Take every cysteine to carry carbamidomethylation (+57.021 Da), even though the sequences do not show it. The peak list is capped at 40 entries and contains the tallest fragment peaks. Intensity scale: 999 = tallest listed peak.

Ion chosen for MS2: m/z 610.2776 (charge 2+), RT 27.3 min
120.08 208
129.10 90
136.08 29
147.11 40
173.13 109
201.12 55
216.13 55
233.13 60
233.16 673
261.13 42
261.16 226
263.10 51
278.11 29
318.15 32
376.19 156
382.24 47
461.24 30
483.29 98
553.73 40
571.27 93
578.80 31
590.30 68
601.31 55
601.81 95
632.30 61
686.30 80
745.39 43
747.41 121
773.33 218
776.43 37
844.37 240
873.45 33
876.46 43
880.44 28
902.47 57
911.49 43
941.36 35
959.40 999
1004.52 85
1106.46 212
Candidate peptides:
1. LFDASDSSSYK (confidence 99%)
Modified residues: none | Elemental formula: C53H78N12O21 | Mass error: +0.2 ppm | Backbone bonds with an ion: 7 of 10 | Residues whose order the peaks leave open: S7-Y10
Matched peaks: 959.40 y9 | 233.16 a2 | 844.37 y8 | 261.16 b2 | 773.33 y7 | 1106.46 y10 | 120.08 imm F | 376.19 b3 | 571.27 y5 | 129.10 y1-H2O | 686.30 y6 | 263.10 FD internal | 147.11 y1 | 553.73 y10 2+ | 136.08 imm Y

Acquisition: Conditions of this sample: run type: standard. Precursors were fragmented using HCD. Source: synthetic peptides.